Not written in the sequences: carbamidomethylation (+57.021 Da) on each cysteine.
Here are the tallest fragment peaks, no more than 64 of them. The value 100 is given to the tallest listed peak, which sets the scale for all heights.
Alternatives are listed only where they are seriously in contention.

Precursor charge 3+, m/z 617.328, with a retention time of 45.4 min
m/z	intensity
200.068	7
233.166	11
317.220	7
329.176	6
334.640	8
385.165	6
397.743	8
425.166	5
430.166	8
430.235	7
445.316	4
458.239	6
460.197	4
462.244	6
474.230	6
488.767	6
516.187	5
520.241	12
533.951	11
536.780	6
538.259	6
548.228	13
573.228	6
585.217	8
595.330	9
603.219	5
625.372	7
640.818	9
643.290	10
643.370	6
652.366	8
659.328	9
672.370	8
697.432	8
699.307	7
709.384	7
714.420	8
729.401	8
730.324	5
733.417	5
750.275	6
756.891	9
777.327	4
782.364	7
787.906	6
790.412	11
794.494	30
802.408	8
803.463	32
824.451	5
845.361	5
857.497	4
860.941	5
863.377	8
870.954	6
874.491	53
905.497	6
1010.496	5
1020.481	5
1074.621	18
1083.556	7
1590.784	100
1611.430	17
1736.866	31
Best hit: IFGDDLDSLAATADKLGK 0.99
PTMs: none | Elemental formula: C81H132N20O29 | Explained intensity: 32% | Cleavages seen: 10 of 17 | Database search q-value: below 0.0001 | Protein match: Cobalt-zinc-cadmium resistance protein CzcA (SAMN05444388_1253, A0A1M6Y2J2) | Residues: 691-708
Matched peaks:
200.068	7	?
233.166	11	a2
317.220	7	y3
329.176	6	?
334.640	8	?
385.165	6	?
397.743	8	?
425.166	5	?
430.166	8	?
430.235	7	?
445.316	4	y4
458.239	6	?
460.197	4	?
462.244	6	?
474.230	6	?
488.767	6	?
516.187	5	?
520.241	12	a5
533.951	11	?
536.780	6	?
538.259	6	?
548.228	13	b5
573.228	6	?
585.217	8	?
595.330	9	y12^2+
603.219	5	?
625.372	7	?
640.818	9	?
643.290	10	?
643.370	6	?
652.366	8	?
659.328	9	?
672.370	8	?
697.432	8	?
699.307	7	?
709.384	7	y14^2+
714.420	8	y7-H2O
729.401	8	?
730.324	5	?
733.417	5	?
750.275	6	?
756.891	9	?
777.327	4	?
782.364	7	?
787.906	6	?
790.412	11	?
794.494	30	?
802.408	8	?
803.463	32	y8
824.451	5	?
845.361	5	b8-H2O
857.497	4	?
860.941	5	?
863.377	8	b8
870.954	6	?
874.491	53	y9
905.497	6	?
1010.496	5	?
1020.481	5	?
1074.621	18	y11
1083.556	7	?
1590.784	100	?
1611.430	17	?
1736.866	31	y17

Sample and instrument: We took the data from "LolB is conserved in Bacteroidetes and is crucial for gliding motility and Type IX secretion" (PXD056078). Origin (species): Flavobacterium johnsoniae. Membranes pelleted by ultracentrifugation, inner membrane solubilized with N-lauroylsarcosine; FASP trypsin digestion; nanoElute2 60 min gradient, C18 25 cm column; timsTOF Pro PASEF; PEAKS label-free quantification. The protease used was trypsin. Instrument | timsTOF Pro.